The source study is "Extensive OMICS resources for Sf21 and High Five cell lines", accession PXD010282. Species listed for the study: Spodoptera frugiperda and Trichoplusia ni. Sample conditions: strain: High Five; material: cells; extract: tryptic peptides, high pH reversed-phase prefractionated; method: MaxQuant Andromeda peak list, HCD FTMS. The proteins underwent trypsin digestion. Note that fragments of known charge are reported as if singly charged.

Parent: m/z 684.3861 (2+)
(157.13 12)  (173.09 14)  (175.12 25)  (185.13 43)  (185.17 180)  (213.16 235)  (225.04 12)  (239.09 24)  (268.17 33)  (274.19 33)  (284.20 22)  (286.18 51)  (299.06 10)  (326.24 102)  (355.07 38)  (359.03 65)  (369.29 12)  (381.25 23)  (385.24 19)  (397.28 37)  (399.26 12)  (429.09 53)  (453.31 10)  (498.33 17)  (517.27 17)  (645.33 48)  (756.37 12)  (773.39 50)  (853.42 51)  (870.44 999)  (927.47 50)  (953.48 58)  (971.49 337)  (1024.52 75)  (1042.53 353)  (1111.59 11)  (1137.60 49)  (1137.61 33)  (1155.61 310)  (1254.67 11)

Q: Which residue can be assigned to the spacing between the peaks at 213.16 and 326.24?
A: The distance between the peaks is 113.08, which fits the residue mass of leucine or isoleucine (L/I), 113.08.

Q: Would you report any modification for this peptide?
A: No, none to report.

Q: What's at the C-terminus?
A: R (arginine).

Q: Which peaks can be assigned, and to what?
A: 870.44: y7; 1042.53: y9; 971.49: y8; 1155.61: y10; 213.16: b2; 185.17: a2; 326.24: b3; 1024.52: y9-H2O; 953.48: y8-H2O; 853.42: y7-NH3; 286.18: LAT internal; 773.39: y6; 1137.60: y10-H2O; 645.33: y5; 185.13: LA internal; 397.28: b4; 274.19: y2; 268.17: LAT-H2O internal; 175.12: y1; 284.20: VLA internal; 385.24: VLAT internal; 517.27: y4; 498.33: b5; 173.09: AT internal; 157.13: LA-CO internal; 756.37: y6-NH3; 369.29: a4; 1254.67: y11

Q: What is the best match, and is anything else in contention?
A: LVLATPQQNEVR
Confidence: very strong, 99%

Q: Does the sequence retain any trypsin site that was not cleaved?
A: Zero missed sites.

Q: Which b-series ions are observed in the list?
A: b2, b3, b4 and b5.

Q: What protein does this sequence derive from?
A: Acylamino-acid-releasing enzyme (LOC113492196, A0A7E5VAP2, Trichoplusia ni), residues 359 to 370.